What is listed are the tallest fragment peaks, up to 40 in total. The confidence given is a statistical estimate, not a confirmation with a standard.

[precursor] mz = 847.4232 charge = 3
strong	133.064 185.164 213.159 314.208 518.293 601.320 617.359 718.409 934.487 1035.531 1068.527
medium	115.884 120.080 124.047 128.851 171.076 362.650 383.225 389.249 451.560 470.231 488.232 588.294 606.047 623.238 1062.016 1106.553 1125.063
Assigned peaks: 389.249 y3 +TLR, 518.293 y4 +E, 617.359 y5 +V, 718.409 y6 +T, 934.487 y8 +SE, 1035.531 y9 +T, 1106.553 y10 +A, 213.159 b2 +VL, 314.208 b3 +T, 588.294 y11-18(2+), 1062.016 y21-17(2+), 383.225 b4-18, 185.164 a2
ID: VLTSPSIASSTSESSATSETVETLR
Estimated probability: 0.90
Next best: none
Mods: none | Molecular formula: C104H178N28O45 | Monoisotopic mass: 2539.2501 Da | Precursor error: -0.9 ppm | Share of listed intensity explained: 65% | Backbone bonds with an ion: 9 of 24 | Measured neutral mass: 2539.248 Da | Residues the ladder does not order: V1-L2, S4-S15, S18-E19, T23-R25

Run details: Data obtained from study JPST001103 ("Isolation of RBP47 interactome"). Species of origin: Arabidopsis thaliana. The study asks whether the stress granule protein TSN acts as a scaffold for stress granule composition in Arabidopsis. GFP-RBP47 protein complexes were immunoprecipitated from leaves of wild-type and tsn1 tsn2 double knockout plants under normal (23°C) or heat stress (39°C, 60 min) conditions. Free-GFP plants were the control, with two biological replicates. Recorded for this sample: material: leaf; extract: anti-GFP immunoprecipitate, on-bead tryptic digest. Digestion: trypsin. MS instrument: LTQ Orbitrap.